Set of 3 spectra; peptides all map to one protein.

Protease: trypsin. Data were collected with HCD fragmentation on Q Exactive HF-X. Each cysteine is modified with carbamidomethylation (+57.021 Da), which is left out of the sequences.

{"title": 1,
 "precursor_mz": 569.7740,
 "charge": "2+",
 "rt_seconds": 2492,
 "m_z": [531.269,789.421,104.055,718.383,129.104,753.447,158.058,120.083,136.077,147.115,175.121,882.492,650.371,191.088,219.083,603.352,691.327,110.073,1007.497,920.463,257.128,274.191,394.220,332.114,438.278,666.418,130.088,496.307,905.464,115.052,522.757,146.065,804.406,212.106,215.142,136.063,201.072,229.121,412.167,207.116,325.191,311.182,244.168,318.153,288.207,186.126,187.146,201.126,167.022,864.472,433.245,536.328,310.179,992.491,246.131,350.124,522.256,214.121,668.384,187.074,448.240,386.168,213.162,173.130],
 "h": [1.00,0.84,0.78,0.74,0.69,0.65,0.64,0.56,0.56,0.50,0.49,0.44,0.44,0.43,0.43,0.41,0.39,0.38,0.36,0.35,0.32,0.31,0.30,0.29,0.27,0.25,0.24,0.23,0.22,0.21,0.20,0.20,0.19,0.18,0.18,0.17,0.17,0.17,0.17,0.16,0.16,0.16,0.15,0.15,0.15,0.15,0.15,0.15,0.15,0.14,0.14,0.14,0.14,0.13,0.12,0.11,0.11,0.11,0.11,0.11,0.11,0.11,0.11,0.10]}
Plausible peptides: {"MSMAN[+0.9840]SLEVR": 0.99}
Labelled peaks: 175.121 (y1) | 274.191 (y2) | 603.352 (y5) | 718.383 (y6) | 789.421 (y7) | 920.463 (y8) | 1007.497 (y9) | 219.083 (b2) | 350.124 (b3) | 201.072 (b2-H2O) | 332.114 (b3-H2O) | 191.088 (a2) | 104.055 (imm M)

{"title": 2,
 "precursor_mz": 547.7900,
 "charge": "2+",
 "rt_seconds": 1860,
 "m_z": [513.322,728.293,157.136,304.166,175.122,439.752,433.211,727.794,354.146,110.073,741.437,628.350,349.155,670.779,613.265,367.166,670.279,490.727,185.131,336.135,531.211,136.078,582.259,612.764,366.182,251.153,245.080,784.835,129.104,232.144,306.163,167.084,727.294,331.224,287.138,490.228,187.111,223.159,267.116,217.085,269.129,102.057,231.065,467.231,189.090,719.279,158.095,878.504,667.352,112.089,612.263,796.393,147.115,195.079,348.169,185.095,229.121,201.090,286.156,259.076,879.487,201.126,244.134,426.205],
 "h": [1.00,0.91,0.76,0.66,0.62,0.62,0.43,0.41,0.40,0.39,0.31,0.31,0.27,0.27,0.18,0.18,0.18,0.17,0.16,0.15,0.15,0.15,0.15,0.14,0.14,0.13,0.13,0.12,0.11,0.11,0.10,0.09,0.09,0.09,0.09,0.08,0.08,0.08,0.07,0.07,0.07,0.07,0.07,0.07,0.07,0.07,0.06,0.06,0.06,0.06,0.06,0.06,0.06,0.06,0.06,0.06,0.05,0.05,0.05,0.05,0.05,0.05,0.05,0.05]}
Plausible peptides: {"SEHLDPIQR": 0.99}
Labelled peaks: 175.122 (y1) | 513.322 (y4) | 628.350 (y5) | 741.437 (y6) | 878.504 (y7) | 439.752 (y7 2+) | 217.085 (b2) | 354.146 (b3) | 467.231 (b4) | 582.259 (b5) | 158.095 (y1-NH3) | 286.156 (y2-NH3) | 306.163 (y5-NH3 2+) | 336.135 (b3-H2O) | 189.090 (a2) | 366.182 (int. HLD) | 102.057 (imm E) | 110.073 (imm H) | 112.089 (imm R-NH3)

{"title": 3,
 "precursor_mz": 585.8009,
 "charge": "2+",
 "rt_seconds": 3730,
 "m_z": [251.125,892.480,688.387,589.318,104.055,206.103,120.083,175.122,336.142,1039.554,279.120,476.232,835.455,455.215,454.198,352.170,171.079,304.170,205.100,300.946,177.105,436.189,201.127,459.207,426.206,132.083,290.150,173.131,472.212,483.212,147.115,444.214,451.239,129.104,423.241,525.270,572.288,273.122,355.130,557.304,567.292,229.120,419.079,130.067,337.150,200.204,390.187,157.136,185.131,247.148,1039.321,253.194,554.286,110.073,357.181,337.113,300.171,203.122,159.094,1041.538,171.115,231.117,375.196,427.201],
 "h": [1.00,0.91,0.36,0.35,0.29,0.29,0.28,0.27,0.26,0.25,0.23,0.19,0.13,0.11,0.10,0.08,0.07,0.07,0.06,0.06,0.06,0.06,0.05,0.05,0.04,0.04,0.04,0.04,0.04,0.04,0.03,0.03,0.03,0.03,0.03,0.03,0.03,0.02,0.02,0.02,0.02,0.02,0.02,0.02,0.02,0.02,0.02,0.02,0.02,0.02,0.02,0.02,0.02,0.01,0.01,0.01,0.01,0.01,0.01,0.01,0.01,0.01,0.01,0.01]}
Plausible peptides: {"MFGFVIWDR": 0.99}
Labelled peaks: 175.122 (y1) | 290.150 (y2) | 476.232 (y3) | 589.318 (y4) | 688.387 (y5) | 835.455 (y6) | 892.480 (y7) | 1039.554 (y8) | 279.120 (b2) | 336.142 (b3) | 483.212 (b4) | 273.122 (y2-NH3) | 459.207 (y3-NH3) | 572.288 (y4-NH3) | 251.125 (a2) | 455.215 (a4) | 177.105 (int. FG-CO) | 205.100 (int. FG) | 247.148 (int. FV) | 304.170 (int. GFV) | 352.170 (int. FGF) | 451.239 (int. FGFV) | 104.055 (imm M) | 120.083 (imm F) | 159.094 (imm W)

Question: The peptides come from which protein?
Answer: asparagine synthase (glutamine-hydrolyzing) (asnB, A0A1D2LRT6, Brochothrix thermosphacta).

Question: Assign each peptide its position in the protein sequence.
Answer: MFGFVIWDR (124-132), SEHLDPIQR (459-467), MSMANSLEVR (488-497).

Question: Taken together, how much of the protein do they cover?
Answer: Of the 633 residues in the protein, the peptides cover 28, or 4%.